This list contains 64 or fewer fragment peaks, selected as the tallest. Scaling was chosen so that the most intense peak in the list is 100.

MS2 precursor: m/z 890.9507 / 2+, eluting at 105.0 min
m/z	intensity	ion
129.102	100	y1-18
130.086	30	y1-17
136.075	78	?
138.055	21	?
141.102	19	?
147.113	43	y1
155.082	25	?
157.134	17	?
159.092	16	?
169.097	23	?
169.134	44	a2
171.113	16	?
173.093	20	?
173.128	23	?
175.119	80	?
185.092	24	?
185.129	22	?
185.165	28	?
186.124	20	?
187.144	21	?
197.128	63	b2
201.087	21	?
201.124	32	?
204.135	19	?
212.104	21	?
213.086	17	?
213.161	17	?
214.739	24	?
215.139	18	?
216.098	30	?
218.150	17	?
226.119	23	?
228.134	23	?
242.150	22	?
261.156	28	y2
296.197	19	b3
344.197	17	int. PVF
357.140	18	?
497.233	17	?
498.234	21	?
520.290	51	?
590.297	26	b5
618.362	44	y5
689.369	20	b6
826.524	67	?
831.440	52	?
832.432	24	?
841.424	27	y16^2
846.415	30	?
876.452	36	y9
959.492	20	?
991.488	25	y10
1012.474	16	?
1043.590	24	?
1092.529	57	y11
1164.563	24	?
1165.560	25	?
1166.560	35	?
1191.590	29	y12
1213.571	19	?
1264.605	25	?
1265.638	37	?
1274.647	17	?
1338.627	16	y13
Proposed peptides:
1) VPVFM(+15.99)VTN(+0.98)GGGSPFLNK (confidence 0.99)
PTMs: oxidation on M5 and deamidation on N8; Chemical formula: C81H125N19O24S; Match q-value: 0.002; Protein match: Tic22-like family protein (PANT1444_LOCUS21565, A0A7S0I601); Position in protein: 125-141; Measured neutral mass: 1779.887 Da

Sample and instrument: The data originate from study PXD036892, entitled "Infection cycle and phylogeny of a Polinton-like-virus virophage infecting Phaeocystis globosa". Sample conditions: method: Q Exactive HF. The digesting enzyme was trypsin. MS/MS fragmentation: HCD.